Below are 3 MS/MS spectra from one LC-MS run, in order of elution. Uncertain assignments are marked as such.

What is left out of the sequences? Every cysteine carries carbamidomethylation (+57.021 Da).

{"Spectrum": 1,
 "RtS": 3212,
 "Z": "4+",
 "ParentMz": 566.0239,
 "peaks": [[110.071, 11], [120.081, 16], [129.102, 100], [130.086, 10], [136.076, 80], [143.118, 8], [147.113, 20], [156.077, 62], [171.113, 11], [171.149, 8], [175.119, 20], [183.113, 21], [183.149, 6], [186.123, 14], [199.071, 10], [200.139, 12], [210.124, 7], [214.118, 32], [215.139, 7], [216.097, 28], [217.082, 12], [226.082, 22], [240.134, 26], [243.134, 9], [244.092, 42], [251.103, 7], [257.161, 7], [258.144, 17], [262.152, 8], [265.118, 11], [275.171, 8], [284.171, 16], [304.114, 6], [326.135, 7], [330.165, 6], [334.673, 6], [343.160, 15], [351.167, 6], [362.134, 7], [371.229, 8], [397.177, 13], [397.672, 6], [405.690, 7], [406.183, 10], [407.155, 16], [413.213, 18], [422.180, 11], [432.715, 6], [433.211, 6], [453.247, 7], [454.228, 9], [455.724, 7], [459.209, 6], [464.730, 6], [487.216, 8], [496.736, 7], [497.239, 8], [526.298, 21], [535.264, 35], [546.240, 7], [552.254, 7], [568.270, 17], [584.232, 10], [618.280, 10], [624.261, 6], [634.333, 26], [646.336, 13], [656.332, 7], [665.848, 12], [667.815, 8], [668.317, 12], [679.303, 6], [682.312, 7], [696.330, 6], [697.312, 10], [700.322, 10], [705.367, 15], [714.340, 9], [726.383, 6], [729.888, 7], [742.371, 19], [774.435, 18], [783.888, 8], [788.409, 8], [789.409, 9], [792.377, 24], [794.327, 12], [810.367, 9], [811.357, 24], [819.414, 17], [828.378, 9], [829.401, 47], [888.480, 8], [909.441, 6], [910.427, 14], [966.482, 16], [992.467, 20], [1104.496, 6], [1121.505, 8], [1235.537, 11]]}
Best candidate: QVKDNENVVNEYSSELEKH, 99%
Protein: Fibrinogen beta chain (FGB, P02675)
Organism: Homo sapiens
Measured neutral mass: 2260.066 Da
Assignments: imm. H (110.071), imm. Y (136.076), y1 (156.077), a2 (200.139), b2-H2O (210.124), y2 (284.171), SSE internal (304.114), SEL internal (330.165), ENV internal (343.160), LEK internal (371.229), b7-H2O 2+ (405.690), b7-NH3 2+ (406.183), NEY internal (407.155), y3 (413.213), b4-H2O (453.247), b4-NH3 (454.228), SELE internal (459.209), KDNE internal (487.216), y8 2+ (496.736), y8 2+ isotope (497.239), y4 (526.298), y9-H2O 2+ (552.254), b5-NH3 (568.270), y10 2+ (618.280), y11 2+ (667.815), y11 2+ isotope (668.317), b6-H2O (696.330), b6-NH3 (697.312), b6 (714.340), y6 (742.371), b7-H2O (810.367), b7-NH3 (811.357), b7 (828.378), y7 (829.401), b8-H2O (909.441), b8-NH3 (910.427), y8 (992.467), y9 (1121.505), y10 (1235.537)

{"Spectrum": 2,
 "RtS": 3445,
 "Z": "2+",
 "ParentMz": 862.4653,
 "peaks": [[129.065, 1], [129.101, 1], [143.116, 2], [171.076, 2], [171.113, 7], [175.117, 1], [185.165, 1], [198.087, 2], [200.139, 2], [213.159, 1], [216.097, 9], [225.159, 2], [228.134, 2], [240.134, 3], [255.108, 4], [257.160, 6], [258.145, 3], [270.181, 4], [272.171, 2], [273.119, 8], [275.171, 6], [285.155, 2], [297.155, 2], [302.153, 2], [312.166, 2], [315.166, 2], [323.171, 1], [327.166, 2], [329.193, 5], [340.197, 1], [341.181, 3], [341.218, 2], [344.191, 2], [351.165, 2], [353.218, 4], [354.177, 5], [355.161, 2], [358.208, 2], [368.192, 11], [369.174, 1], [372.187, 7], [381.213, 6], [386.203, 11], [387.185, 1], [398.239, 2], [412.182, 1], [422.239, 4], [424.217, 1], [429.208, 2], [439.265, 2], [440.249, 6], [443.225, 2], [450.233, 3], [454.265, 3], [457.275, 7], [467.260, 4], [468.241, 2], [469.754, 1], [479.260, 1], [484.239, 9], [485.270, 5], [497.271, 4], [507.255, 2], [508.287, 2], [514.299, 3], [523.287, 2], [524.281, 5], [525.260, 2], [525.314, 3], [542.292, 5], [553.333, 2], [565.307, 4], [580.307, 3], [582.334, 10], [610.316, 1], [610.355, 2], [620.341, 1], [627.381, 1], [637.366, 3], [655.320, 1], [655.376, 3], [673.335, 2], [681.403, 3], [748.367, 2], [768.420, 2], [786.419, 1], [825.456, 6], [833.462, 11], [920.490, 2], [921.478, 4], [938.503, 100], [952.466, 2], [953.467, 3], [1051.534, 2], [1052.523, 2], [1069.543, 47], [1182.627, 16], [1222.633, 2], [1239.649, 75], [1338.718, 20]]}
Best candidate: LGSQVGLMP(+15.99)GSVGPVGPR, 99%
Protein: Collagen alpha-2(V) chain (COL5A2, P05997)
Organism: Homo sapiens
Measured neutral mass: 1722.916 Da
Assignments: a2 (143.116), P(+15.99)G internal (171.076), b2 (171.113), y1 (175.117), SQ-H2O internal (198.087), QV-CO internal (200.139), SQ internal (216.097), QV internal (228.134), b3-H2O (240.134), GSQ-H2O internal (255.108), b3 (258.145), VGL internal (270.181), y2 (272.171), GSQ internal (273.119), QVG internal (285.155), SQV-H2O internal (297.155), GLM internal (302.153), y3-NH3 (312.166), SQV internal (315.166), y3 (329.193), SVGP internal (341.181), VGPV internal (353.218), a4 (358.208), b4-H2O (368.192), b4-NH3 (369.174), GSQV internal (372.187), b4 (386.203), QVGL internal (398.239), a5 (457.275), b5-H2O (467.260), b5-NH3 (468.241), y10 2+ (469.754), b5 (485.270), y5-NH3 (508.287), a6 (514.299), b6-H2O (524.281), b6-NH3 (525.260), y5 (525.314), b6 (542.292), y6-NH3 (565.307), y6 (582.334), a7 (627.381), b7-H2O (637.366), b7 (655.376), y7 (681.403), b8 (786.419), y9 (825.456), y10-H2O (920.490), y10-NH3 (921.478), y10 (938.503), y11-H2O (1051.534), y11-NH3 (1052.523), y11 (1069.543), y12 (1182.627), y13-NH3 (1222.633), y13 (1239.649), y14 (1338.718)

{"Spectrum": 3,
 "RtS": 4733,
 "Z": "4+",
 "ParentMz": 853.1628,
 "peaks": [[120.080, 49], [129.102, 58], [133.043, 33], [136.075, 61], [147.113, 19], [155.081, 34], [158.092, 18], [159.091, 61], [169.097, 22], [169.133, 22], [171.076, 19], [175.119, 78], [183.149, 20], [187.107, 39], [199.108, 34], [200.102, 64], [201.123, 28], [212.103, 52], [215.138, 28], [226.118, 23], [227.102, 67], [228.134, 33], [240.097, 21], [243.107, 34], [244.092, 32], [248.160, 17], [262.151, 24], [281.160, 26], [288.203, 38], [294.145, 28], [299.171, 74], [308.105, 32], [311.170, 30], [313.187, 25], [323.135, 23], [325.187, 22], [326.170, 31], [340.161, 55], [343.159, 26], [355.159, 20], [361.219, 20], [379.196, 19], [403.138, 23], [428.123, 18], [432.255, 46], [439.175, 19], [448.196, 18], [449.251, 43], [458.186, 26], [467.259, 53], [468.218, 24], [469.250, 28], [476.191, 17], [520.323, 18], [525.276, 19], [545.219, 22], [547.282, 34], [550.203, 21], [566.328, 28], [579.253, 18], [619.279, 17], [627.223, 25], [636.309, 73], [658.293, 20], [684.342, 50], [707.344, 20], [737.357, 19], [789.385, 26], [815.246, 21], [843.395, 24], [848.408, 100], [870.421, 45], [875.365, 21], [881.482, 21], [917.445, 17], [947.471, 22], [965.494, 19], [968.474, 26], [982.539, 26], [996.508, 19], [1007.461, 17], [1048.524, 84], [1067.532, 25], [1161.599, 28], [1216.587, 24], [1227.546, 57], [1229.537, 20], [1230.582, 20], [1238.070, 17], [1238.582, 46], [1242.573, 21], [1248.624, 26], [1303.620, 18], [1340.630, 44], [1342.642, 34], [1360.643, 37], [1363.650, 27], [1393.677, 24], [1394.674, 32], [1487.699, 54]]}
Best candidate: QAVPAPNQQPEVFCNQIFINNEWHDAVSR selected as M+1, 80%
Measured neutral mass: 3408.622 Da (M+1 peak)
Assignments: imm. F (120.080), imm. C(cam) (133.043), y1-NH3 (158.092), imm. W (159.091), y1 (175.119), b2 (200.102), y2 (262.151), b3-H2O (281.160), b3 (299.171), PEV internal (326.170), PNQ internal (340.161), QPE internal (355.159), y3 (361.219), b4-NH3 (379.196), CNQ internal (403.138), y4 (432.255), WHD internal (439.175), b5-H2O (449.251), b5 (467.259), PNQQ internal (468.218), y5 (547.282), FCNQ internal (550.203), PAPNQQ internal (636.309), y6 (684.342), b8-NH3 (789.385), prec-H2O 4+ (848.408), y7 (870.421), b9-NH3 (917.445), y10 (1227.546), y20 2+ (1238.070), y20 2+ isotope (1238.582), y11 (1340.630), y12 (1487.699)

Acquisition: The sample comes from Homo sapiens. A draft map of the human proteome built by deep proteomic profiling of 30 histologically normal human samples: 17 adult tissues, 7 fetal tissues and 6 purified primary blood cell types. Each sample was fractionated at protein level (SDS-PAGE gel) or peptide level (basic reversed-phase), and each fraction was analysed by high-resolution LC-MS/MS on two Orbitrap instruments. Conditions of this sample: clinical group: histologically normal; time: adult; material: gallbladder; extract: basic reversed-phase peptide fractionation; method: basic reversed-phase fractionation, LTQ Orbitrap Elite; fraction: 17. Acquired with HCD fragmentation.